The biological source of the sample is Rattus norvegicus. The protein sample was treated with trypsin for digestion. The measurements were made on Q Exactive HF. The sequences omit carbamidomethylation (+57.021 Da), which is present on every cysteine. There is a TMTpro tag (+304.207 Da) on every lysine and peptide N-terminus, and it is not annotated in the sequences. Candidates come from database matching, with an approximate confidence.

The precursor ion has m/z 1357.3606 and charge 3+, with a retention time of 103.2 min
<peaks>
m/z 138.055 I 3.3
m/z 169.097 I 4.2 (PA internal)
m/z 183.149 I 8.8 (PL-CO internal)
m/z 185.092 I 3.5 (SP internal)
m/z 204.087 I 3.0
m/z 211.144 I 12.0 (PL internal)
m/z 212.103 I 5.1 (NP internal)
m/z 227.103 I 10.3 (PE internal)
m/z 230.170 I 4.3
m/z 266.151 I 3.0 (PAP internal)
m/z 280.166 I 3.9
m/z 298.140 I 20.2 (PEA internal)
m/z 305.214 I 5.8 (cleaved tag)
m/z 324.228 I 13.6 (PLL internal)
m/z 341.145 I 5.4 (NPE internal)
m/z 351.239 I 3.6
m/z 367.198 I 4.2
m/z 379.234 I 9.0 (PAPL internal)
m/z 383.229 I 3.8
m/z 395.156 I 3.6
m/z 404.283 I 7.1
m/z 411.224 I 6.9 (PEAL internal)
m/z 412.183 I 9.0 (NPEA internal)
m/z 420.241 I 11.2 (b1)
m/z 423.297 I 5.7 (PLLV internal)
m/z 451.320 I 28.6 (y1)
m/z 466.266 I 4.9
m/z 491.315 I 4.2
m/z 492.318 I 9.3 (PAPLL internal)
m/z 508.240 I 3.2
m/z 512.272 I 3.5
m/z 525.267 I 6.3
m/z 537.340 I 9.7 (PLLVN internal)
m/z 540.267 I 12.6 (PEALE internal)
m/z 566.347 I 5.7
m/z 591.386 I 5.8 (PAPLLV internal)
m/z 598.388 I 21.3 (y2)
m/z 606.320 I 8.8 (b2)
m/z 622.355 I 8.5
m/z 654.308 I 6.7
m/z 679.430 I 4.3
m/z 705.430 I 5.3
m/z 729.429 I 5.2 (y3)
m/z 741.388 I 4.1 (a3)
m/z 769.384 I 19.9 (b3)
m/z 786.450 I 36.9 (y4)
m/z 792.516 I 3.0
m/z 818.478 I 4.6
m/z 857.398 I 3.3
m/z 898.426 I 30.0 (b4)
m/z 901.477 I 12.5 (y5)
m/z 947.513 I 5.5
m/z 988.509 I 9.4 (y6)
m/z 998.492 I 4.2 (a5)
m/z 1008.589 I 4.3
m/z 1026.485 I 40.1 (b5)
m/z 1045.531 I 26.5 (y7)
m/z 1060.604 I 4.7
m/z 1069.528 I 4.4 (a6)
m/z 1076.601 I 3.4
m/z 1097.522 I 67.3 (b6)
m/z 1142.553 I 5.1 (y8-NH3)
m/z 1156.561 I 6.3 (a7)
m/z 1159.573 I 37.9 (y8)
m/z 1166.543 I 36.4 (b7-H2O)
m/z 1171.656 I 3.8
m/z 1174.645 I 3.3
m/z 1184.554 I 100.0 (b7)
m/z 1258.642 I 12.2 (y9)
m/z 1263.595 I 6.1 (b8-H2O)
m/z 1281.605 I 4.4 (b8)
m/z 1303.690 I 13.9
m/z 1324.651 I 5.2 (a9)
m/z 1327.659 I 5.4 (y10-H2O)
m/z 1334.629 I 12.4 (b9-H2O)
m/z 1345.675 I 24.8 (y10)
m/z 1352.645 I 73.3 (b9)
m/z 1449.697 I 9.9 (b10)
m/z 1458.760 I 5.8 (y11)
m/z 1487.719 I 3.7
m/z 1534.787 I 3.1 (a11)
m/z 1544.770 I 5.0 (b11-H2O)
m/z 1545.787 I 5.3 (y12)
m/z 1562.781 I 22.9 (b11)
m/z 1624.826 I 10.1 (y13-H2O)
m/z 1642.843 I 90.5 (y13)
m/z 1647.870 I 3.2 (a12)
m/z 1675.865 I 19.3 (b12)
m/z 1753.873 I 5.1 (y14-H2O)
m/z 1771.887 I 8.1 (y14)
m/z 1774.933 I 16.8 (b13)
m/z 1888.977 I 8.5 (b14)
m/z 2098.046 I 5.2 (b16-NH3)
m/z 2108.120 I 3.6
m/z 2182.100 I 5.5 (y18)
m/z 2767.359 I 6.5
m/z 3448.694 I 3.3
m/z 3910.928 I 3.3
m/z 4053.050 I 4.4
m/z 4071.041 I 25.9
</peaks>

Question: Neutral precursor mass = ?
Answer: M = (m/z − 1.00728) × 3 = 4069.060 Da.

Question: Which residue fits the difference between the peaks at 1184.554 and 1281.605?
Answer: Peak-to-peak difference 97.051; matches proline (P), residue mass 97.053.

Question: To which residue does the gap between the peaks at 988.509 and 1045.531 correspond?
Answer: The match is glycine (G): gap 57.022, residue mass 57.021.

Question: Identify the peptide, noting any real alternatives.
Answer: {"DWYEQASPAPLLVNPEALEPSLSVNGSDGMFK": "99%"}

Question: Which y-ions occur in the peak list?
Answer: y1, y2, y3, y4, y5, y6, y7, y8, y9, y10, y11, y12, y13, y14 and y18.